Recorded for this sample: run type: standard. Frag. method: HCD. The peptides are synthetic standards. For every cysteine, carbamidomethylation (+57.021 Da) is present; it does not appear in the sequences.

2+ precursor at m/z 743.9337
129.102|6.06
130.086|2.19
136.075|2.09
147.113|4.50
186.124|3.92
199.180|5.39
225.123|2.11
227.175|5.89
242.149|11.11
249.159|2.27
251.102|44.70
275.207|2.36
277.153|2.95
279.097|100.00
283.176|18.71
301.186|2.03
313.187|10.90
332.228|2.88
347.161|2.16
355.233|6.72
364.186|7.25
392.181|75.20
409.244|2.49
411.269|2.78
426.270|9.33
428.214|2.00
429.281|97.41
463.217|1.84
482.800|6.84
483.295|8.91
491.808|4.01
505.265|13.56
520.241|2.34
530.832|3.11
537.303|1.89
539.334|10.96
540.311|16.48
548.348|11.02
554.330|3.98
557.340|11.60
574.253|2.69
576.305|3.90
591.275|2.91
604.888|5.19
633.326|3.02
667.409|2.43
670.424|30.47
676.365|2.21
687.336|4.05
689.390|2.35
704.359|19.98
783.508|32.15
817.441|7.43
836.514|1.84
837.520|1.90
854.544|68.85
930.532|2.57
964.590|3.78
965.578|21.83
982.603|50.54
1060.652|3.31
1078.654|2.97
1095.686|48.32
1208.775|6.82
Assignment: DYILQAILQPGKK, secure
Modifications: none
Calculated monoisotopic mass: 1485.8555 Da
Precursor mass error: -1.8 ppm
Precursor neutral mass: 1485.853 Da
Fragment ions: 147.113 = y(1); 275.207 = y(2); 332.228 = y(3); 429.281 = y(4); 557.340 = y(5); 670.424 = y(6); 783.508 = y(7); 854.544 = y(8); 982.603 = y(9); 491.808 = y(9)^2; 1095.686 = y(10); 548.348 = y(10)^2; 1208.775 = y(11); 604.888 = y(11)^2; 279.097 = b(2); 392.181 = b(3); 505.265 = b(4); 633.326 = b(5); 704.359 = b(6); 817.441 = b(7); 930.532 = b(8); 129.102 = y(1)-H2O; 130.086 = y(1)-NH3; 411.269 = y(4)-H2O; 540.311 = y(5)-NH3; 837.520 = y(8)-NH3; 965.578 = y(9)-NH3; 483.295 = y(9)-NH3^2; 1078.654 = y(10)-NH3; 687.336 = b(6)-NH3; 251.102 = a(2); 364.186 = a(3); 676.365 = a(6); 186.124 = int GK; 199.180 = int IL-CO; 227.175 = int IL; 242.149 = int LQ; 249.159 = int YI-CO; 277.153 = int YI; 283.176 = int PGK; 313.187 = int LQA; 355.233 = int ILQ; 426.270 = int ILQA; 136.075 = immonium Y